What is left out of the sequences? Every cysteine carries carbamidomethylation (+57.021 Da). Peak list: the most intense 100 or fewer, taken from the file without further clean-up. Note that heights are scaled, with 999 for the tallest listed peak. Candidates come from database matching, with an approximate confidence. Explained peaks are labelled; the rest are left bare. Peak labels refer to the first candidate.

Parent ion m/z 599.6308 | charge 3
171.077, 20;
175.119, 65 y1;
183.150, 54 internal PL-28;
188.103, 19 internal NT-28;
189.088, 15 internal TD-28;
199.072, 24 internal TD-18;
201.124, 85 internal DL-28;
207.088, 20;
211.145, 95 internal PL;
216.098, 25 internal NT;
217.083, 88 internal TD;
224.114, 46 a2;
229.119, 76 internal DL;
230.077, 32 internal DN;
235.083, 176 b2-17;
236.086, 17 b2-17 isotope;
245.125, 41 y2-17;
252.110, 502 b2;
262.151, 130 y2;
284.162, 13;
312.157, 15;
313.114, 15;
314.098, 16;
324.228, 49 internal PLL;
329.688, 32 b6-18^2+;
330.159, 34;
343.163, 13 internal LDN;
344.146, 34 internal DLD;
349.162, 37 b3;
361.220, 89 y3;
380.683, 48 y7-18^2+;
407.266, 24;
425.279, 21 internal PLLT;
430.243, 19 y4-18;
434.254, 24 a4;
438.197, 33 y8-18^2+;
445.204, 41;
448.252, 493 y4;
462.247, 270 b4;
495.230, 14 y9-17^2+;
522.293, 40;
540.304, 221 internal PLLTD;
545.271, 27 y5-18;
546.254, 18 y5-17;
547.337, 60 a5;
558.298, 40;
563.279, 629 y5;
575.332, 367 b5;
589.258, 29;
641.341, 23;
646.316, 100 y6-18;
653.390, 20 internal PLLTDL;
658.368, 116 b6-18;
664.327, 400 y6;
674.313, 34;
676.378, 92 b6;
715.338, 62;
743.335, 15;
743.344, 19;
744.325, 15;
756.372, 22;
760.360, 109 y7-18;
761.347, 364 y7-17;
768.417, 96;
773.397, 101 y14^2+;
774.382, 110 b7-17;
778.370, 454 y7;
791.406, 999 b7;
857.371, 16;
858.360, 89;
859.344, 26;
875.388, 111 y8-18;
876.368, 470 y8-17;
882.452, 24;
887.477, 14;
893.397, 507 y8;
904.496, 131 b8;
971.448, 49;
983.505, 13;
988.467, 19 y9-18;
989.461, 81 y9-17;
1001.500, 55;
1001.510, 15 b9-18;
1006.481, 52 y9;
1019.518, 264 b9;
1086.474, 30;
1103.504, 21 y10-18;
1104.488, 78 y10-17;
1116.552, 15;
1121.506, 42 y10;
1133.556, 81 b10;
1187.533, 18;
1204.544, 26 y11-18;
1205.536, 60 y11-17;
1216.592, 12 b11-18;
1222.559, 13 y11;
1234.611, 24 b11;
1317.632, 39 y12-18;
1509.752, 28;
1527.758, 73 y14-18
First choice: NHPLLTDLDNTDSVSR
Confidence: firm
Modified residues: none
Precursor error: +0.3 ppm
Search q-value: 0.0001
Source protein: Putative rRNA methyltransferase (LOC113506023, A0A7E5WV27)
Species: Trichoplusia ni

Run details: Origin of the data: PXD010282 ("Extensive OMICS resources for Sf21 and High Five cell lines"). Organisms in this study: Spodoptera frugiperda and Trichoplusia ni. Conditions of this sample: strain: High Five; material: cells; extract: tryptic peptides, high pH reversed-phase prefractionated; method: MaxQuant Andromeda peak list, HCD FTMS. The protease used was trypsin. These are deconvoluted peaks, so an ion of higher charge, the precursor included, can appear at its 1+ m/z.